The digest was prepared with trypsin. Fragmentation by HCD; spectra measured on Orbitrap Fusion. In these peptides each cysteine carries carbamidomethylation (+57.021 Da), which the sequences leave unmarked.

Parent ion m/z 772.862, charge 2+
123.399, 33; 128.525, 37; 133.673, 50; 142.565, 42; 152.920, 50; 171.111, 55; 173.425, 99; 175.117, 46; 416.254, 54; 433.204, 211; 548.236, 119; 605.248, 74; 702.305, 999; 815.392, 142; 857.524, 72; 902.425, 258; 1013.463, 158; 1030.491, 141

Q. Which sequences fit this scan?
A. LGDTQQSIPGN(+0.98)EER
Chance of being right: 98%

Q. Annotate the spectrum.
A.
171.111  b_2
175.117  y_1
433.204  y_3
548.236  y_4
605.248  y_5
702.305  y_6
815.392  y_7
902.425  y_8
1013.463  y_9-NH3
1030.491  y_9

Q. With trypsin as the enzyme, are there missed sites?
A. There are none.

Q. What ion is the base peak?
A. It is y_6 at m/z 702.305: the last 6 residues (PGNEER), charge 1+.

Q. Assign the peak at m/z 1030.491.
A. m/z 1030.491 represents y_9, namely the last 9 residues (QSIPGNEER), charge 1+.